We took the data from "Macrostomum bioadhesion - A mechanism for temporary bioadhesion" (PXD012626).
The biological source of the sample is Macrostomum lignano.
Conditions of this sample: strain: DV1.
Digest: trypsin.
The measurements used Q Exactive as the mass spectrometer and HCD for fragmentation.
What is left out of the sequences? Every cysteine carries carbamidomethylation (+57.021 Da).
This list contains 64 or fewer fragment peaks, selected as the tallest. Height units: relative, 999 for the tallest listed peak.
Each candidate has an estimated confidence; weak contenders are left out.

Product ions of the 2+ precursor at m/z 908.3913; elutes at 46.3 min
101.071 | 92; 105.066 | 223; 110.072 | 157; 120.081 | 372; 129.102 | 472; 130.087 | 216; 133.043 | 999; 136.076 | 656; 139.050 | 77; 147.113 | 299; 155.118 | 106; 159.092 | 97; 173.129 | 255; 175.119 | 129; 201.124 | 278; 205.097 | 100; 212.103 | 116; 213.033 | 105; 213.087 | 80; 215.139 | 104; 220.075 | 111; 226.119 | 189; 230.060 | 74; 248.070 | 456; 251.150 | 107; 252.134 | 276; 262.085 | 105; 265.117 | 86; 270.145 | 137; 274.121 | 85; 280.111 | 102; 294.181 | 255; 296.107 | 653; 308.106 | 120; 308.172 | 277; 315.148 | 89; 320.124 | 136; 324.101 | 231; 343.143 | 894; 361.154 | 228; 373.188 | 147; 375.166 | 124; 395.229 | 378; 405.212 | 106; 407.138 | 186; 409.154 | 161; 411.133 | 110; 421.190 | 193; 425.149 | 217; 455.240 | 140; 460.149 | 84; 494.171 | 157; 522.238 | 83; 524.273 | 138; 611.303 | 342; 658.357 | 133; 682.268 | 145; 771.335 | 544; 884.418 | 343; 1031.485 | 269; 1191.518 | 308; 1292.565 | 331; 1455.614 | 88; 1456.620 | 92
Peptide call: ISCYTCFLCSETFK (99%)
Chemical formula: C79H118N18O25S3
Monoisotopic mass: 1814.7678 Da
Bond coverage: 12 of 13
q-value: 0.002
From protein: UPAR/Ly6 domain-containing protein (A0A1I8JGU1)
Location: 20-33
Observed mass: 1814.768 Da
Specificity: one end was not made by the enzyme
Residues whose order the peaks leave open: I1-S2
Peak identities:
mz,ion
147.113,y1 +K
294.181,y2 +F
395.229,y3 +T
524.273,y4 +E
611.303,y5 +S
771.335,y6 +C
884.418,y7 +L
1031.485,y8 +F
1191.518,y9 +C
1292.565,y10 +T
201.124,b2 +IS
361.154,b3 +C
129.102,y1-H2O
130.087,y1-NH3
343.143,b3-H2O
173.129,a2
220.075,internal-SC-CO
230.060,internal-SC-H2O
248.070,internal-SC
262.085,internal-TC
265.117,internal-YT
274.121,internal-LC
280.111,internal-CF-CO
296.107,internal-CY-CO
308.106,internal-CF
324.101,internal-CY
407.138,internal-CYT-H2O
409.154,internal-TCF
411.133,internal-SCY
421.190,internal-CFL
425.149,internal-CYT
522.238,internal-TCFL
120.081,immonium F
133.043,immonium C(cam)
136.076,immonium Y